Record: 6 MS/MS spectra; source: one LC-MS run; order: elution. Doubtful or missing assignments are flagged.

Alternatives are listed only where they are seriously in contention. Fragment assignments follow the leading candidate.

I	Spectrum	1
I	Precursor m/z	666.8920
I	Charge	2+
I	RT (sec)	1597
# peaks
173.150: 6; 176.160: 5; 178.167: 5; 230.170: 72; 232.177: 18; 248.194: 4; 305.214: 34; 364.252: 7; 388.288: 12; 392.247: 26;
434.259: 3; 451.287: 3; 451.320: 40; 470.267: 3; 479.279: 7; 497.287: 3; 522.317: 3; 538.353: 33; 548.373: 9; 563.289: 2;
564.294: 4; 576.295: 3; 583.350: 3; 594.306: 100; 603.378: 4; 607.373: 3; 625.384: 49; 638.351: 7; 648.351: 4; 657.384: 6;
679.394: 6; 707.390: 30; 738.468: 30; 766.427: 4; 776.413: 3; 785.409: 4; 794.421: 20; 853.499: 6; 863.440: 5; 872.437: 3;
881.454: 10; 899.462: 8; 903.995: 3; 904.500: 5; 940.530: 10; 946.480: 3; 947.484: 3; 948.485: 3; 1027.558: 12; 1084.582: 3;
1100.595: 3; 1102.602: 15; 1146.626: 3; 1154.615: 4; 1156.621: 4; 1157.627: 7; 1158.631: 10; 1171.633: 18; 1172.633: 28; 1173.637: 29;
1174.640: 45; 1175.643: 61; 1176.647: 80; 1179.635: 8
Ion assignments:
451.320 → y1 +K(+304.21)
538.353 → y2 +S
625.384 → y3 +S
738.468 → y4 +L
853.499 → y5 +D
940.530 → y6 +S
392.247 → b1 +(+304.21)-S
479.279 → b2 +S
594.306 → b3 +D
707.390 → b4 +L
794.421 → b5 +S
881.454 → b6 +S
607.373 → y3-H2O
576.295 → b3-H2O
776.413 → b5-H2O
863.440 → b6-H2O
364.252 → a1
451.287 → a2
679.394 → a4
766.427 → a5
657.384 → precursor-H2O^2+
305.214 → cleaved tag
Leading candidate: (+304.21)-SSDLSSK(+304.21) isolated at M+1
Reliability: 90%
Not ruled out: (+304.21)-SSDISSK(+304.21) isolated at M+1 5%
Bond coverage: 6 of 6

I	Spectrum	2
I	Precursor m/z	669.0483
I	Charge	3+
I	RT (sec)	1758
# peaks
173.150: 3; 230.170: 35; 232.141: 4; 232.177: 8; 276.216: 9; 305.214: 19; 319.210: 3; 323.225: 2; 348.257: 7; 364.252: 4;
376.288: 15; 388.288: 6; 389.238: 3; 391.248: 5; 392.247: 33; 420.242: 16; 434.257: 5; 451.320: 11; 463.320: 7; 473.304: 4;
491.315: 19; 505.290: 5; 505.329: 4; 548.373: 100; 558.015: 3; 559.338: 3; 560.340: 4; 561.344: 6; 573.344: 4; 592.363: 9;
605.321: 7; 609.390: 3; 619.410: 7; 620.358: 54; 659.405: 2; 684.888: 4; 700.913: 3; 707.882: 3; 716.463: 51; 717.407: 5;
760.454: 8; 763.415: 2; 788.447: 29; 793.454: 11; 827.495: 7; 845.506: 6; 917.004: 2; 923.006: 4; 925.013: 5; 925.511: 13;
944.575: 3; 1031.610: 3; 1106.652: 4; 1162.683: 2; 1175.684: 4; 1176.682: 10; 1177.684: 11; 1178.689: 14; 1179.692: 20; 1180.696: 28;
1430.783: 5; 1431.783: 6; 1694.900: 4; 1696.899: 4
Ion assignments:
451.320 → y1 +K(+304.21)
609.390 → y3 +GT
700.913 → y10^2+
793.454 → y12^2+ +GQ
420.242 → b1 +(+304.21)-N(+0.98)
605.321 → b3 +GQ
592.363 → y3-NH3
392.247 → a1
305.214 → cleaved tag
Leading candidate: (+304.21)-N(+0.98)GQPEQAPLRGTK(+304.21)
Reliability: 30%

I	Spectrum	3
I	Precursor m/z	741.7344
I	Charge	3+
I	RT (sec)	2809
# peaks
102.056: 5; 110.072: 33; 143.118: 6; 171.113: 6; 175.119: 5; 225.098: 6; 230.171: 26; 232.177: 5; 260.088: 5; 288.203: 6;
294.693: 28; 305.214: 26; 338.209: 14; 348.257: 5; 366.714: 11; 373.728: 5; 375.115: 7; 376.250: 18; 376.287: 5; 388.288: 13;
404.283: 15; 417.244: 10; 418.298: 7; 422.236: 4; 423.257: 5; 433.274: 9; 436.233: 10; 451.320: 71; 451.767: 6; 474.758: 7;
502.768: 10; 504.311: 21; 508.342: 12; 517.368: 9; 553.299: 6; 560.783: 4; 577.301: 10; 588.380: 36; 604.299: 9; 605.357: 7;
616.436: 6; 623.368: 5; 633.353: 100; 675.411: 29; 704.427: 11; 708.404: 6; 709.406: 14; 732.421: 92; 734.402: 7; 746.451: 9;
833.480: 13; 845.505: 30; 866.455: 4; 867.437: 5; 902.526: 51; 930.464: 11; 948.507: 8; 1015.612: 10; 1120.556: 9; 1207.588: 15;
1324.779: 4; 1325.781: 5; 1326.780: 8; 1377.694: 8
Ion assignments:
451.320 → y1 +K(+304.21)
588.380 → y2 +H
294.693 → y2^2+
675.411 → y3 +S
338.209 → y3^2+
746.451 → y4 +A
373.728 → y4^2+
833.480 → y5 +S
417.244 → y5^2+
948.507 → y6 +D
474.758 → y6^2+
1120.556 → y8 +GD
560.783 → y8^2+
1207.588 → y9 +S
604.299 → y9^2+
1377.694 → y11 +GI
376.250 → b1 +(+304.21)-A
433.274 → b2 +G
504.311 → b3 +A
633.353 → b4 +E
732.421 → b5 +V
845.505 → b6 +I
902.526 → b7 +G
1015.612 → b8 +I
348.257 → a1
605.357 → a4
704.427 → a5
143.118 → internal-IG-CO
171.113 → internal-IG
225.098 → internal-SH
260.088 → internal-SGD
375.115 → internal-SGDD
102.056 → immonium E
110.072 → immonium H
305.214 → cleaved tag
Leading candidate: (+304.21)-AGAEVIGISGDDSASHK(+304.21) isolated at M+1
Reliability: 99%
Bond coverage: 15 of 16

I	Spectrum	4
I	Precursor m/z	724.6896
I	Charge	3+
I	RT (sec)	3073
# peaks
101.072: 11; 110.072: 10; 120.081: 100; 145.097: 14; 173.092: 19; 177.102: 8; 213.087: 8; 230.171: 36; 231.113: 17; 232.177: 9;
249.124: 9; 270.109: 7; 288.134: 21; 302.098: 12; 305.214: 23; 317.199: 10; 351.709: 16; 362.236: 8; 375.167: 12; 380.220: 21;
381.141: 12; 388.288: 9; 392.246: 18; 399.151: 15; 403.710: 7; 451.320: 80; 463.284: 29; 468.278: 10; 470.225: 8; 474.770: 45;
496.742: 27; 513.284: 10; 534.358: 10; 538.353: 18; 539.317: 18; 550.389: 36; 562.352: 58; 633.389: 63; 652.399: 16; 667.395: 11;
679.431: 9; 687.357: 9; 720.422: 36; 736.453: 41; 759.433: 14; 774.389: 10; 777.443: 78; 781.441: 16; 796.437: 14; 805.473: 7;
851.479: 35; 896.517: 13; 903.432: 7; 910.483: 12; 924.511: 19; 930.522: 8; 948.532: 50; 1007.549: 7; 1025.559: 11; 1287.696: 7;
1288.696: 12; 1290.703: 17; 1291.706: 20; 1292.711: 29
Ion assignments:
687.357 → y6
774.389 → y7 +S
903.432 → y8 +E
468.278 → b1 +(+304.21)-Y
403.710 → b4^2+ +HSN
496.742 → b6^2+ +AD
110.072 → immonium H
305.214 → cleaved tag
Leading candidate: (+304.21)-YHSNADLYESPAASWR isolated at M+1
Reliability: 65%

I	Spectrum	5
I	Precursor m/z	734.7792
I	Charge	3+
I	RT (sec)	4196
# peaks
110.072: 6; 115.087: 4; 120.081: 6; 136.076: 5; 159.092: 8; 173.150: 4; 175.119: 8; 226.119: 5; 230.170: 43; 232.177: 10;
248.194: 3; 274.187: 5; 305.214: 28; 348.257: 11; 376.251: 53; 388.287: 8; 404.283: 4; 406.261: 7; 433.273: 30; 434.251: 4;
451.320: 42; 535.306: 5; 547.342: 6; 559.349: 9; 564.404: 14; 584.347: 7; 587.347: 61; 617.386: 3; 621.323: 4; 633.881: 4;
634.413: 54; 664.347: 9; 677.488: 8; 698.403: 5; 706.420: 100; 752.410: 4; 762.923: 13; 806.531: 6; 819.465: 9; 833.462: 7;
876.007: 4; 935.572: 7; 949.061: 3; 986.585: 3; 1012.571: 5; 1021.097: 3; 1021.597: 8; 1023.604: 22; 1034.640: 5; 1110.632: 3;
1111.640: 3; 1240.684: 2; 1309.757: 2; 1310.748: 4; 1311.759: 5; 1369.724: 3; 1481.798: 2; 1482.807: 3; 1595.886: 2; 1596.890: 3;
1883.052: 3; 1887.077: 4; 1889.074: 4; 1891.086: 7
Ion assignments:
451.320 → y1 +K(+304.21)
564.404 → y2 +I
677.488 → y3 +L
806.531 → y4 +E
935.572 → y5 +E
1034.640 → y6 +V
406.261 → b1 +(+304.21)-T
535.306 → b2 +E
664.347 → b3 +E
584.347 → b5^2+ +AK(+304.21)
633.881 → b6^2+ +V
698.403 → b7^2+ +E
762.923 → b8^2+ +E
819.465 → b9^2+ +L
876.007 → b10^2+ +I
305.214 → cleaved tag
Leading candidate: (+304.21)-TEEAK(+304.21)VEELIK(+304.21) isolated at M+1
Reliability: 99%
Bond coverage: 9 of 10

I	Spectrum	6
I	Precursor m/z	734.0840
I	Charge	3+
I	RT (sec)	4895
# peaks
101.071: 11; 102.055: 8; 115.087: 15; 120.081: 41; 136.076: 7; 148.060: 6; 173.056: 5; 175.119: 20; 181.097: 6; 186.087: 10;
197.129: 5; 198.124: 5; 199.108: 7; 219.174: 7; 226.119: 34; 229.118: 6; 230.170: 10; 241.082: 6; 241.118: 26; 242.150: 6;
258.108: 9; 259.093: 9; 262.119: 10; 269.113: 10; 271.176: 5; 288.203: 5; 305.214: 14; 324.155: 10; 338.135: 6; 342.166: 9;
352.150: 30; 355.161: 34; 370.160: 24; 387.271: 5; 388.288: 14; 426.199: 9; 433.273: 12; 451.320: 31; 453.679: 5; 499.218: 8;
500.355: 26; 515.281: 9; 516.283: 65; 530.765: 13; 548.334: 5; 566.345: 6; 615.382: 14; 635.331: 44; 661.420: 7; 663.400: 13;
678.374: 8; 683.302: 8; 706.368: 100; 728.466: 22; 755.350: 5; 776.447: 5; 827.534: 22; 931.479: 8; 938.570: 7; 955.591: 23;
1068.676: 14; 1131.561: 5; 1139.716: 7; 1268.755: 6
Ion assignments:
175.119 → y1 +R
288.203 → y2 +L
387.271 → y3 +V
500.355 → y4 +I
615.382 → y5 +D
728.466 → y6 +L
827.534 → y7 +V
955.591 → y8 +Q
1068.676 → y9 +L
1139.716 → y10 +A
1268.755 → y11 +E
433.273 → b1 +(+304.21)-Q
635.331 → b3 +SD
706.368 → b4 +A
931.479 → b6 +PQ
1131.561 → b8 +EA
271.176 → y2-NH3
938.570 → y8-NH3
678.374 → a4
355.161 → internal-PQE
426.199 → internal-APQE
101.071 → immonium Q
102.055 → immonium E
305.214 → cleaved tag
Leading candidate: (+304.21)-QSDAPQEALQVLDIVLR isolated at M+1
Reliability: 99%
Bond coverage: 14 of 16

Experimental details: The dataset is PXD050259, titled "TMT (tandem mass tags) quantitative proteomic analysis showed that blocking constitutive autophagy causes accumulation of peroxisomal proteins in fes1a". This one is from Arabidopsis thaliana. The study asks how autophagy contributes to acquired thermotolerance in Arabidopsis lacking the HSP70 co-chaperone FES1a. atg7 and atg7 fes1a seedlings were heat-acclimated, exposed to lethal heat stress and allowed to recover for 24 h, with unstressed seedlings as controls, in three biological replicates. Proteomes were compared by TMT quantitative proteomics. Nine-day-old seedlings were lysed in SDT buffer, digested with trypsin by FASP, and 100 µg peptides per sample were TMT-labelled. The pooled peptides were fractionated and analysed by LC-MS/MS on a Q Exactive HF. Recorded for this sample: material: seedlings; medium: MS solid medium. Protease: trypsin. Spectra were recorded on Q Exactive HF using HCD fragmentation.